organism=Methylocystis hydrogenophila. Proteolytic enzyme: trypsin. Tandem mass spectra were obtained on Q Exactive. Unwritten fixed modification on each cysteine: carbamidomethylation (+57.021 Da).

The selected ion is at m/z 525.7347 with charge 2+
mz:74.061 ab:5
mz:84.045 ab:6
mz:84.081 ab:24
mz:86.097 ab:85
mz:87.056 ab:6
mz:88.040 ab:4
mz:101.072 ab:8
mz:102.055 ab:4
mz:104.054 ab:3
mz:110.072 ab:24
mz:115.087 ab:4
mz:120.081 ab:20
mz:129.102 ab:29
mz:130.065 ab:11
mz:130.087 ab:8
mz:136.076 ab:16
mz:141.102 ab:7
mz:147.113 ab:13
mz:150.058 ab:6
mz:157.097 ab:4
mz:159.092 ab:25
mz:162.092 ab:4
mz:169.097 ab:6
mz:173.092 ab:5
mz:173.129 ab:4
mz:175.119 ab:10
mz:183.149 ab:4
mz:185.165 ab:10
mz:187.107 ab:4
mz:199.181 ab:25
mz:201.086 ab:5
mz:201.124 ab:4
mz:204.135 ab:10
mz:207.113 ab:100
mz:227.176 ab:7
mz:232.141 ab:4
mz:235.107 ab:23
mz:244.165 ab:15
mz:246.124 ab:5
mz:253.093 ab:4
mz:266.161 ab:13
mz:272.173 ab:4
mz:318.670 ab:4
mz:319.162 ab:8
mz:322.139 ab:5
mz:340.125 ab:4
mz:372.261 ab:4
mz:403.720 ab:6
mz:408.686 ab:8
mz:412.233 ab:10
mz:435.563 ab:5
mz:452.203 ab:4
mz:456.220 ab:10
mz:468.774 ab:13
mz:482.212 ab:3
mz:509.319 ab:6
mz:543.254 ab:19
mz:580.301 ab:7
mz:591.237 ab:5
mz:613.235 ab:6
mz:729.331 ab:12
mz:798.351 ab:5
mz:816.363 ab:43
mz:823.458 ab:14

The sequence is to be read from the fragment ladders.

The precursor at m/z 525.7347 with charge 2+ has a neutral mass of 1049.455 Da.

y series, read from the C-terminus, starting from water plus a proton (19.018):
y1 147.113: +128.095 = K
y2 204.135: +57.022 = G
y3 319.162: +115.027 = D
y4 456.220: +137.058 = H
y5 543.254: +87.034 = S
y6 729.331: +186.077 = W
y7 816.363: +87.032 = S
Spacing between the final y ion and MH+: 234.10 = a mass that would fit A + Y, or F + S, or H + P

For the b series, read from the N-terminus and start from a proton (1.007):
b2 235.107: +234.100 = a mass that would fit A + Y, or F + S, or H + P
b3 322.139: +87.032 = S

Partial sequence: [gap 234.100]SWSHDGK.

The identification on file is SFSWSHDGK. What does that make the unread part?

234.100 Da is SF, whose residues add up to 234.100.
The peptide's calculated mass is 1049.457 Da.

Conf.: very high
Identified fragments:
m/z 147.113: y1
m/z 204.135: y2
m/z 319.162: y3
m/z 456.220: y4
m/z 543.254: y5
m/z 729.331: y6
m/z 816.363: y7
m/z 408.686: y7^2+
m/z 235.107: b2
m/z 322.139: b3
m/z 129.102: y1-H2O
m/z 130.087: y1-NH3
m/z 187.107: y2-NH3
m/z 798.351: y7-H2O
m/z 207.113: a2
m/z 253.093: internal HD
m/z 340.125: internal SHD
m/z 84.081: imm K-NH3
m/z 88.040: imm D
m/z 110.072: imm H
m/z 120.081: imm F
m/z 159.092: imm W